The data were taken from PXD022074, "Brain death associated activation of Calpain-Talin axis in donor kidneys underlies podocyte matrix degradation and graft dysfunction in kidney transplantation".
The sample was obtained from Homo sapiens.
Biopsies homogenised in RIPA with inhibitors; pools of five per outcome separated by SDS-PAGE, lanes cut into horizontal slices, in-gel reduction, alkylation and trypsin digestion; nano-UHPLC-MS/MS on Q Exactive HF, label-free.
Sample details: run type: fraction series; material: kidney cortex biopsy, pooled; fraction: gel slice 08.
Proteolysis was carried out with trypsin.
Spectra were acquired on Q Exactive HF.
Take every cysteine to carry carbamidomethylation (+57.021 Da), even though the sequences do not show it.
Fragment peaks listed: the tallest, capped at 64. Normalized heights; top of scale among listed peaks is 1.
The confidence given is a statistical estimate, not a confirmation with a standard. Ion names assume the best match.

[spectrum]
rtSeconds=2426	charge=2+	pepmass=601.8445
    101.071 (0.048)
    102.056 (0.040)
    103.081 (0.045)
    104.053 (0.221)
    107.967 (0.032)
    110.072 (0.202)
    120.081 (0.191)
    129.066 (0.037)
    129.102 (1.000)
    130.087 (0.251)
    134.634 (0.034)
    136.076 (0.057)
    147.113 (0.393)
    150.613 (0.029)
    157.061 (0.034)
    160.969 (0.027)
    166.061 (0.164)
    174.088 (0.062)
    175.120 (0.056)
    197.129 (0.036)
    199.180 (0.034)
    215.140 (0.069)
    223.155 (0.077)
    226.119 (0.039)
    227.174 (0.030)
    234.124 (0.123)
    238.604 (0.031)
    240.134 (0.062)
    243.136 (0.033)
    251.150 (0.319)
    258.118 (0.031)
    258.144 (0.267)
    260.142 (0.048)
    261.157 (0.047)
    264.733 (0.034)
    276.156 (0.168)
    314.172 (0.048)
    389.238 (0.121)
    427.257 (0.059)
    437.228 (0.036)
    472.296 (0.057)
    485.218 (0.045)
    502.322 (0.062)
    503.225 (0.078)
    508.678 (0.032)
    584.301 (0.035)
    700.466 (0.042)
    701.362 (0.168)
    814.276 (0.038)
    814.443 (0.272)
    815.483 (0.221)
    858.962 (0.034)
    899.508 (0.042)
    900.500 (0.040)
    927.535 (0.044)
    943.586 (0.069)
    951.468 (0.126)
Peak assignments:
a(2)	101.071
imm(E)	102.056
imm(M)	104.053
b(2)	129.066
y(1)-H2O	129.102
y(1)-NH3	130.087
y(1)	147.113
internal LL-CO	199.180
internal LE-CO	215.140
internal LL	227.174
internal LE	243.136
y(2)-H2O	258.144
internal MK	260.142
y(2)	276.156
internal DVV	314.172
y(3)	389.238
internal DVVL	427.257
y(8)++	472.296
b(5)-H2O	485.218
y(4)	502.322
b(5)	503.225
y(6)	700.466
b(7)	701.362
b(8)	814.443
y(7)	815.483
b(9)	927.535
y(8)	943.586
Candidate sequences:
* AGMKDVVLLEK - 99%
Formula: C53H95N13O16S
Precursor mass error: +0.3 ppm
Intensity explained: 65%
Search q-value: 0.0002
Protein: Dimethylglycine dehydrogenase, mitochondrial (DMGDH, Q9UI17)
Position in protein: 71-81
Species: Homo sapiens
Measured neutral mass: 1201.674 Da